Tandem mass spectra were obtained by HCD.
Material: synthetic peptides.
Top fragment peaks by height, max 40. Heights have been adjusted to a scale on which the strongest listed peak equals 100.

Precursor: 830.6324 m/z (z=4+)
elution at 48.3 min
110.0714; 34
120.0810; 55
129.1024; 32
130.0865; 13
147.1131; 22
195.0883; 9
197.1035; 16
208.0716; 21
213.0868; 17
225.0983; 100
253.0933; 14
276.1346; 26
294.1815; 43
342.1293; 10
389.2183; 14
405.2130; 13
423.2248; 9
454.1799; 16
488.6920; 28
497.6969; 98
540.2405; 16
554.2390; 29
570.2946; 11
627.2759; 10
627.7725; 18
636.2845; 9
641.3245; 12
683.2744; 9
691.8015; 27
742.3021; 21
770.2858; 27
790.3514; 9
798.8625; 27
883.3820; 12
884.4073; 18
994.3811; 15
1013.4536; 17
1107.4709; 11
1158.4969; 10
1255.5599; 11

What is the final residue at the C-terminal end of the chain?
Lysine, i.e. K.

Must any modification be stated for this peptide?
No.

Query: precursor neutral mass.
Take the m/z, subtract 1.00728, multiply what remains by 4, and you get 3318.500 Da.

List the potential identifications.
SHSDSLDHDIFQLIDPDENKENEAFEFK (prob. 0.99)

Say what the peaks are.
225.0983 = b2, 497.6969 = b9++, 120.0810 = Imm-F, 294.1815 = y2, 110.0714 = Imm-H, 129.1024 = y1-H2O, 554.2390 = b10++, 488.6920 = b9-H2O++, 691.8015 = b12++, 798.8625 = y13++, 276.1346 = int. FQ, 147.1131 = y1, 742.3021 = b7, 627.7725 = b11++, 884.4073 = y7, 213.0868 = int. DP, 1013.4536 = y8, 197.1035 = a2, 994.3811 = b9, 253.0933 = int. DH, 389.2183 = int. IFQ, 405.2130 = y3-H2O, 130.0865 = y1-NH3, 641.3245 = y5, 570.2946 = y4, 1107.4709 = b10, 342.1293 = int. PDE, 627.2759 = b6, 423.2248 = y3, 790.3514 = y13-NH3++

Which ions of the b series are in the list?
b2, b6, b7, b9, b10, b11 and b12.

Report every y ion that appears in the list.
y1, y2, y3, y4, y5, y7, y8 and y13.